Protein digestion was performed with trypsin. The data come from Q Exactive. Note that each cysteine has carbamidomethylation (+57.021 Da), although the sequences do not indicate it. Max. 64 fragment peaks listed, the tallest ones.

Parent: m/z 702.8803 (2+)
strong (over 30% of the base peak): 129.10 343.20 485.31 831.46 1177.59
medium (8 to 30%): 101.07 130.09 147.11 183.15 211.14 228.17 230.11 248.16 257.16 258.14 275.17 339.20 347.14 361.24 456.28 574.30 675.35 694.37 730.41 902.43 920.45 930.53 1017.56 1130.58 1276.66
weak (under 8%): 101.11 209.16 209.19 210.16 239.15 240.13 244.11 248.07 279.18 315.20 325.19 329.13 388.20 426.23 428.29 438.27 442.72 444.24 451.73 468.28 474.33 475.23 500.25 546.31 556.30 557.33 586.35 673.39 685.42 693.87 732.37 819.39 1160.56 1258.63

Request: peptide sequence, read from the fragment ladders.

With m/z 702.8803 and charge 2+, the precursor has a neutral mass of 1403.746 Da.

y series | from C-terminus | start H2O + H+ (19.018):
y1 147.11: +128.09 = K
y2 275.17: +128.06 = Q
y4 485.31: +210.14 = a gap that may be L/I + P (this step gives no order)
y5 586.35: +101.04 = T
y6 673.39: +87.04 = S
y7 730.41: +57.02 = G
y8 831.46: +101.05 = T
y9 930.53: +99.07 = V
y10 1017.56: +87.03 = S
y11 1177.59: +160.03 = C(+57.02)
y12 1276.66: +99.07 = V
What remains between the final y ion and the whole peptide (MH+)? 128.09 = K

Series: b; read from: N-terminus; start: a proton (1.007):
b2 228.17: +227.16 = a gap that may be K + V (this step gives no order)
b3 388.20: +160.03 = C(+57.02)
b4 475.23: +87.03 = S
b5 574.30: +99.07 = V
b6 675.35: +101.05 = T
b7 732.37: +57.02 = G
b8 819.39: +87.02 = S
b9 920.45: +101.06 = T
b11 1130.58: +210.13 = a gap that may be L/I + P (this step gives no order)
b12 1258.63: +128.05 = Q
Whole peptide (MH+, less water) minus the last b ion: 128.11 = K

Combined: KVCSVTGST<210.13>QK. These steps give only the mass of each gap.

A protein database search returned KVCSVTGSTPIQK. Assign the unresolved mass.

Gap 210.13 -> PI (210.137)
Whole peptide: calculated 1403.744 Da, measured 1403.746.

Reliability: confident
Matched peaks:
y1-H2O	129.10
y4	485.31
y11	1177.59
y8	831.46
b9	920.45
y2-NH3	258.14
y2	275.17
b11	1130.58
y1	147.11
y10	1017.56
y7	730.41
y2-H2O	257.16
y12	1276.66
b9-H2O	902.43
int. PIQ	339.20
b5	574.30
b2	228.17
y1-NH3	130.09
y9	930.53
int. VCS	347.14
p-NH3^2	694.37
Imm-Q	101.07
b2-NH3	211.14
b6	675.35
a5	546.31
int. VCS-H2O	329.13
a1	101.11
b12	1258.63
y5	586.35
b3	388.20
b5-H2O	556.30
p-H2O^2	693.87
int. CS	248.07
b2-H2O	210.16
b8	819.39
y11-NH3	1160.56
b7	732.37
b9-H2O^2	451.73
y4-NH3	468.28
b10-H2O^2	500.25
y6	673.39
b4	475.23